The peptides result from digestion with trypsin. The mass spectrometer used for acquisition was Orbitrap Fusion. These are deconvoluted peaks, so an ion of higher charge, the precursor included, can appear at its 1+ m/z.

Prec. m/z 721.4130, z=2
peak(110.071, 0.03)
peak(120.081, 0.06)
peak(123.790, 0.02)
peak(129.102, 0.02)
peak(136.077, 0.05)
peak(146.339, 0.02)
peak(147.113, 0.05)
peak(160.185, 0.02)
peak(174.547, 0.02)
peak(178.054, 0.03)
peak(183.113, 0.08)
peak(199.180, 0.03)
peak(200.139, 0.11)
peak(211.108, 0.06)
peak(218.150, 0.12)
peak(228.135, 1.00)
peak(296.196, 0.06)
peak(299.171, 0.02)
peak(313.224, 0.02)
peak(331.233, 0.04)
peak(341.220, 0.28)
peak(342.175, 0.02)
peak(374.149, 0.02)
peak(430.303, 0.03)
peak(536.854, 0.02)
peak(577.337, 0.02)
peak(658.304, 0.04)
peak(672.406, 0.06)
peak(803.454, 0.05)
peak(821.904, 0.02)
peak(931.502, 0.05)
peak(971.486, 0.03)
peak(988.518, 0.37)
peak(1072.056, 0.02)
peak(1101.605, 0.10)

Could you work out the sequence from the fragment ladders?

Precursor neutral mass is 1440.811 Da (m/z 721.4130, charge state 2+).

Starting from water plus a proton (19.018), the y series reads from the C-terminus:
y1 147.113: +128.095 = K
y2 218.150: +71.037 = A
y3 331.233: +113.083 = L/I
y4 430.303: +99.070 = V
y6 672.406: +242.103 = maybe N + Q; order not shown
y7 803.454: +131.048 = M
y8 931.502: +128.048 = Q
y9 988.518: +57.016 = G
y10 1101.605: +113.087 = L/I
Going from the last y ion to the whole peptide (MH+): 340.21 = an unread stretch

b ions: N-terminus first, starting mass one proton (1.007):
b2 228.135: +227.128 = maybe A + R, or L/I + N, or Q + V; order not shown
b3 341.220: +113.085 = L/I

Reading, N- to C-terminus: [gap 227.128]LLGQM[gap 242.103]VLAK (unresolved stretches are given as masses). L is written for L/I.

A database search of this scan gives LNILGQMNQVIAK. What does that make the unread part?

Gap 227.128 -> LN (227.127)
Gap 242.103 -> NQ (242.102)
Peptide mass: 1440.812 Da (calculated).

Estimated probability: 0.99
Ions assigned:
mz,ion
129.102,y1-H2O
147.113,y1
200.139,a2
211.108,b2-NH3
218.150,y2
228.135,b2
299.171,int(LGQ)
313.224,a3
331.233,y3
341.220,b3
342.175,int(NQV)
374.149,int(QMN)
430.303,y4
672.406,y6
803.454,y7
931.502,y8
971.486,y9-NH3
988.518,y9
1101.605,y10